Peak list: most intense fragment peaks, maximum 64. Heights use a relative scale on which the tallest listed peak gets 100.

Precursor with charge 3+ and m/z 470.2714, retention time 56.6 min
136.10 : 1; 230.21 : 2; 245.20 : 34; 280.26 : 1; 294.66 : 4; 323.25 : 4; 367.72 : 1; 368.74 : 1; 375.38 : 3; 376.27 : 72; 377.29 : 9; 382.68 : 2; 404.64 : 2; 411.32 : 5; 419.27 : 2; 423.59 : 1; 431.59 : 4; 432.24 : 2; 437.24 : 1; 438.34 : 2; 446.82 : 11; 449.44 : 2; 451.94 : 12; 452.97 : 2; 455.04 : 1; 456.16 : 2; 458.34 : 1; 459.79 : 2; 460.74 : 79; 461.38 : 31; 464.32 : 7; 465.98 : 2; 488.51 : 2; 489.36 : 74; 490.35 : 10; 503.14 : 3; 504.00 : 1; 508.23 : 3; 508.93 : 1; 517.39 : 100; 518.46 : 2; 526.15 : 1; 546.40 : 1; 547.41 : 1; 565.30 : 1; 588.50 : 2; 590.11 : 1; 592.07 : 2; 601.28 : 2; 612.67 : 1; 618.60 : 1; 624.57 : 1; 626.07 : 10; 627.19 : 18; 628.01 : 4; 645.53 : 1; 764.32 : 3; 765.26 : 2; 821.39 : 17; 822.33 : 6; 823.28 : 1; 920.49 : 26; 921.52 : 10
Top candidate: RLSEDYGVLK[TMT6plex] (firm)
Matched intensity: 81%
Cleavages seen: 6 of 9
From protein: Peroxiredoxin-2 (PRDX2, P32119)
Taxon: Homo sapiens
Neutral mass: 1407.792 Da
Residues the ladder does not order: L2-D5
Fragment assignments: 376.27 y1+ +K[TMT6plex], 489.36 y2+ +L, 245.20 y2++, 294.66 y3++ +V, 323.25 y4++ +G, 627.19 y9++, 601.28 b5+, 764.32 b6+ +Y, 821.39 b7+ +G, 411.32 b7++, 920.49 b8+ +V, 460.74 b8++, 517.39 b9++ +L, 451.94 b8-H2O++, 508.23 b9-H2O++, 464.32 p-H2O+++, 377.29 y1+ isotope, 490.35 y2+ isotope, 765.26 b6+ isotope, 822.33 b7+ isotope, 921.52 b8+ isotope

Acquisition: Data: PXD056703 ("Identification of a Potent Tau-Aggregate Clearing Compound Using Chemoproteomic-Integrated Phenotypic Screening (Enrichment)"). The sample was prepared from Homo sapiens. Chemoproteomic target identification for a tau-aggregate clearing compound: SH-SY5Y cells were treated with photoaffinity/alkyne probe compounds with or without excess competitor compound, and probe-labelled proteins were enriched and quantified by TMT multiplexing. The study aims to find the protein targets (e.g. ER thioredoxin-domain proteins) that mediate tau aggregate clearance. Experimental condition: strain: SH-SY5Y; material: cell lysate; extract: streptavidin enrichment of probe-labelled proteins. For digestion, trypsin was used. How were the spectra acquired? On Orbitrap Fusion Lumos, using CID. Fragment masses are of low resolution, good to about 0.5 m/z.